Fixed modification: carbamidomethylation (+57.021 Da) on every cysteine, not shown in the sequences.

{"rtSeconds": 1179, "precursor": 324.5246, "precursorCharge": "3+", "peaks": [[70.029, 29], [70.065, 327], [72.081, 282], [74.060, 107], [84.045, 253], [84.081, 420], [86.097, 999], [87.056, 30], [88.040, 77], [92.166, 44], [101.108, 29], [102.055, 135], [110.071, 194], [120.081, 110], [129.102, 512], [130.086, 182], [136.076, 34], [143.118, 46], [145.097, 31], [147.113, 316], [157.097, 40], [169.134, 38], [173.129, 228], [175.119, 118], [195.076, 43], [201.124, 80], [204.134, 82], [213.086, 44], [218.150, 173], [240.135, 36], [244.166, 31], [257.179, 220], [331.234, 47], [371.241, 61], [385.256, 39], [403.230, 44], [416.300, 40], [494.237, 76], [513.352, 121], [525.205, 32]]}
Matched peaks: y1 +K = 147.113, y1++ = 74.060, y3 +LR = 416.300, y4 +P = 513.352, y4++ = 257.179, y1-H2O = 129.102, y1-NH3 = 130.086, a1 = 102.055, int(TV-CO) = 173.129, int(TV) = 201.124, Imm-P = 70.065, Imm-V = 72.081, Imm-E-H2O = 84.045, Imm-K-NH3 = 84.081, Imm-L/I = 86.097, Imm-K = 101.108
Call: EETVPLRK, probability 80%
Measured neutral mass: 970.552 Da

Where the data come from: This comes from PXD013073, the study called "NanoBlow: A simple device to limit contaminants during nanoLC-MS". The sample comes from Mus musculus. The sample: material: brain tryptic digest; dose: 100 ng peptide injected. Cleavage enzyme: trypsin. Instrument: Q Exactive (fragmentation by HCD).